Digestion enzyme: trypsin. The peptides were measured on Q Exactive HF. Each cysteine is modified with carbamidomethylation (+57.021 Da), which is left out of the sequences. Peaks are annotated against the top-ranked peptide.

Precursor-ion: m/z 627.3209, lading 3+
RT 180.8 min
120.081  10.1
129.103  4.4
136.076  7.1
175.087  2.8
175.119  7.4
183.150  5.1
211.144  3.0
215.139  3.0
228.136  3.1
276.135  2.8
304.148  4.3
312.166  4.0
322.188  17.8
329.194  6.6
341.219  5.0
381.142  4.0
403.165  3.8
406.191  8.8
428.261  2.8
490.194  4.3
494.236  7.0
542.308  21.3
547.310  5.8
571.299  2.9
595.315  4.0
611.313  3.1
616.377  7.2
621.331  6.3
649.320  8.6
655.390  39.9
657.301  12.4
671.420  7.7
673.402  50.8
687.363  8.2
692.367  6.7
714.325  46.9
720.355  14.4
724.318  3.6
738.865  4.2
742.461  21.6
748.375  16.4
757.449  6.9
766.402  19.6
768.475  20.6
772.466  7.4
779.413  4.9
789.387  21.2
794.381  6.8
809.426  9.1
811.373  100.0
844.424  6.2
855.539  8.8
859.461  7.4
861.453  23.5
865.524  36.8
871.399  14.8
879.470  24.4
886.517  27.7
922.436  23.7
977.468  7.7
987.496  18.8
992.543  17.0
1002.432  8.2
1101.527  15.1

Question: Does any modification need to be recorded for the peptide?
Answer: No modification to report.

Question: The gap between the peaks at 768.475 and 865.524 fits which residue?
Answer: Here the gap is 97.049, a match for proline (P) with its residue mass of 97.053.

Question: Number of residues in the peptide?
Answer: 16 amino acid residues.

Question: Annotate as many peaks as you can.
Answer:
120.08 → F immonium
136.08 → Y immonium
175.12 → y1
276.14 → b2
312.17 → y3-17
329.19 → y3
341.22 → int ILN
428.26 → y4
542.31 → y5
655.39 → y6
714.33 → b5
768.48 → y7
865.52 → y8

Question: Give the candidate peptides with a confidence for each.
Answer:
  FQQYFDDAPILNVPGR | 99%

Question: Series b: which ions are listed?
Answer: b2 and b5.

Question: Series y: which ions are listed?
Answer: y1, y3, y4, y5, y6, y7 and y8.